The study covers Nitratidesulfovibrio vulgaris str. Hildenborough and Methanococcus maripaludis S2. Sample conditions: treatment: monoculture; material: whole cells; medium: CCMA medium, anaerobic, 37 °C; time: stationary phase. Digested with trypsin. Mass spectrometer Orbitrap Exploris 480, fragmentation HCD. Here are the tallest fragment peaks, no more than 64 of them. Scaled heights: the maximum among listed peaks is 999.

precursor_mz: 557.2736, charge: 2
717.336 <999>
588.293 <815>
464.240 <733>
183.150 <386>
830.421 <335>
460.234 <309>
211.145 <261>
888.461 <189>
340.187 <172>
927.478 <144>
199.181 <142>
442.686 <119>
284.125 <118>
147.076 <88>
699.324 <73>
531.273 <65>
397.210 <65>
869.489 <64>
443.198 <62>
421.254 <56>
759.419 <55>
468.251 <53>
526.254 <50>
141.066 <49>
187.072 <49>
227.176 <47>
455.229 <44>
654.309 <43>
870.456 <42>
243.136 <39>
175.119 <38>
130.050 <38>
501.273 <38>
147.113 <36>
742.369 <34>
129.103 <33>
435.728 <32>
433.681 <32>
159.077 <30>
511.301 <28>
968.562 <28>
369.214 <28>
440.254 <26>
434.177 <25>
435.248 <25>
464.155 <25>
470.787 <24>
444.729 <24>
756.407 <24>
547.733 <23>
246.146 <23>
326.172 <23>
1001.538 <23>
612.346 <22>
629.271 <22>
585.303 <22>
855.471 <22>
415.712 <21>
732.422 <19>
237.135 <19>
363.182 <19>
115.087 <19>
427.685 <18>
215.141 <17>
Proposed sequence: ADPLEGAPMGR
Conf.: 99%
Runners-up: n/a
PTMs: none | Chemical formula: C46H76N14O16S | Calculated monoisotopic mass: 1112.5284 Da | Precursor mass error: +3.8 ppm | Explained intensity: 74% | Bond coverage: 8 of 10 | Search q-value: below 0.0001 | Protein: Small ribosomal subunit protein uS12 (rps12, Q6LXI4) | Position in protein: 41-51 | Protein's organism: Methanococcus maripaludis
Labelled peaks:
* 717.336 = y7
* 588.293 = y6
* 464.240 = y9^2+
* 183.150 = internal PL-28
* 830.421 = y8
* 460.234 = y4
* 211.145 = internal PL
* 340.187 = internal PLE
* 927.478 = y9
* 284.125 = b3
* 699.324 = y7-18
* 531.273 = y5
* 397.210 = b4
* 526.254 = b5
* 187.072 = b2
* 654.309 = b7
* 243.136 = internal LE
* 175.119 = y1
* 159.077 = a2
* 369.214 = a4
* 326.172 = internal DPL
* 415.712 = y8^2+
* 363.182 = y3
* 215.141 = internal LE-28
Looks chimeric with: LIEFTHNIK/2 at m/z 557.82, with y1 147.113, b2 227.176, y4 511.301, y5 612.346, y6 759.419, y7 888.461, y8 1001.538